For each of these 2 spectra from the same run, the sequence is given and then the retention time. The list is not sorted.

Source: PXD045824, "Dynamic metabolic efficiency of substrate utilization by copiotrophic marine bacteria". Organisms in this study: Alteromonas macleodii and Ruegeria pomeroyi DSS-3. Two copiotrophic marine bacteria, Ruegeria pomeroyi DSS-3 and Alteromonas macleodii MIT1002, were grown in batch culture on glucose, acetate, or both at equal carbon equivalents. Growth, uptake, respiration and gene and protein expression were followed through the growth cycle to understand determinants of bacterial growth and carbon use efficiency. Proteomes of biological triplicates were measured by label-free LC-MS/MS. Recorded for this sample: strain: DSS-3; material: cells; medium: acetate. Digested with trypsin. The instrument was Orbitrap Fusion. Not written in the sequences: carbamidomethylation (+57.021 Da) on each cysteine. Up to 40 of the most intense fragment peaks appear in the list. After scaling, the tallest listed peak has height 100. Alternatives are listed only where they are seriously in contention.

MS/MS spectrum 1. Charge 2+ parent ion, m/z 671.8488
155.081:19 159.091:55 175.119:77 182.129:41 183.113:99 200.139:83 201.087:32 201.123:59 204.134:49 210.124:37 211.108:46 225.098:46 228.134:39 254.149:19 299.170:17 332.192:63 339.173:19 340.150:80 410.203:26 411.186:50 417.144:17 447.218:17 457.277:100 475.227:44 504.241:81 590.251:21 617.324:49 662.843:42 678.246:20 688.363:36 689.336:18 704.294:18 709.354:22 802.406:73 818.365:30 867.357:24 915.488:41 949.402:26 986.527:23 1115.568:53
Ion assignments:
204.134	y2 +GK
332.192	y4 +GA
447.218	y5 +N[Deamidated]
504.241	y6 +G
617.324	y7 +L
688.363	y8 +A
802.406	y9 +N
915.488	y10 +L
986.527	y11 +A
1115.568	y12 +E
228.134	b2 +QV
210.124	b2-H2O
211.108	b2-NH3
340.150	b3-NH3
410.203	b4-H2O
411.186	b4-NH3
709.354	b7-NH3
200.139	a2
662.843	precursor-H2O++
201.087	internal EA
299.170	internal ALN
Suggested sequence: QVEALNALGN[Deamidated]GAGK - 99%
RT: 70.5 min

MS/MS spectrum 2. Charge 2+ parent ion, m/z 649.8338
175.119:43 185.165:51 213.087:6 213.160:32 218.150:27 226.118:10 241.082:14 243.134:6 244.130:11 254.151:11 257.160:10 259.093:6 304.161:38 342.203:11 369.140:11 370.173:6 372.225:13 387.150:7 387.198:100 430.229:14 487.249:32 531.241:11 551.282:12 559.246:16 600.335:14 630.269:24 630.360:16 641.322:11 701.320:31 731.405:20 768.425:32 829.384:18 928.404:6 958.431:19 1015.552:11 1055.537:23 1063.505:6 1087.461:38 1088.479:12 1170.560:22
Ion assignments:
218.150	y2 +AK
430.229	y4 +PD
487.249	y5 +G
600.335	y6 +L
768.425	y8 +PA
1055.537	y11 +GTE
1170.560	y12 +N[Deamidated]
244.130	b2 +KN[Deamidated]
531.241	b5 +GTE
226.118	b2-H2O
1063.505	b11-H2O
641.322	precursor-NH3++
551.282	internal PALGPD
Suggested sequence: KN[Deamidated]GTEPALGPDAK - 99%
RT: 40.4 min